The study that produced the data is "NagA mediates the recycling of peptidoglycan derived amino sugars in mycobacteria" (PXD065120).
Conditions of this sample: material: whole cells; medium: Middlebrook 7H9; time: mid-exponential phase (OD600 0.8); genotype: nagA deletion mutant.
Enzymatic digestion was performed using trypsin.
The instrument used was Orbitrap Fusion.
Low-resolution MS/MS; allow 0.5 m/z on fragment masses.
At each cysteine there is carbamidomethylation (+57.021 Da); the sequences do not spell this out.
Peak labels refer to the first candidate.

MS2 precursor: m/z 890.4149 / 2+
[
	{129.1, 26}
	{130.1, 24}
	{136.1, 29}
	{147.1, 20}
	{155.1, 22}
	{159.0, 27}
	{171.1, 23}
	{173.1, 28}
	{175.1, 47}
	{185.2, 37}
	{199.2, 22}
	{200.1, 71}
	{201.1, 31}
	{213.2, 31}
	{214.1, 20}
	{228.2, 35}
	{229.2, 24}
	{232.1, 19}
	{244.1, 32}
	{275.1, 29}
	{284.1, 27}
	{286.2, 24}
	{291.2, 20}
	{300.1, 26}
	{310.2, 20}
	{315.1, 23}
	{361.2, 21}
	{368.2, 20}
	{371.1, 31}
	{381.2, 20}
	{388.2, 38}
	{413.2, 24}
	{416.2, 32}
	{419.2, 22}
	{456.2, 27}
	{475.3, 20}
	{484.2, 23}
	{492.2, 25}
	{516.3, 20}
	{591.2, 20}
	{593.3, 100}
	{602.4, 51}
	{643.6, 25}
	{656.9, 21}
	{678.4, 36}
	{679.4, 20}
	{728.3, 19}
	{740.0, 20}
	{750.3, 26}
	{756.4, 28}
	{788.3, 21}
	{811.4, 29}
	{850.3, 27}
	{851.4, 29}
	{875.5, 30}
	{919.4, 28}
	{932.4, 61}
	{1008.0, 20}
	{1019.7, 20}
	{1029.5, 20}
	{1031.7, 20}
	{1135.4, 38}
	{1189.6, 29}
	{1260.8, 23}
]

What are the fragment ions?
129.1: y1-H2O | 136.1: imm(Y) | 147.1: y1 | 300.1: a4 | 310.2: y2 or b4-H2O | 368.2: b5-NH3 | 381.2: y3 | 593.3: y5 | 728.3: b8-H2O | 756.4: y6 | 919.4: y7 | 1135.4: y9

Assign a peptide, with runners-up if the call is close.
1. VNGGGFLTDYYPDAYK, very strong

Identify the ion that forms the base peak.
Peak m/z 593.3 -> y5: the last 5 residues (PDAYK), charge 1+.

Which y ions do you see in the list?
y1, y3, y5, y6, y7 and y9.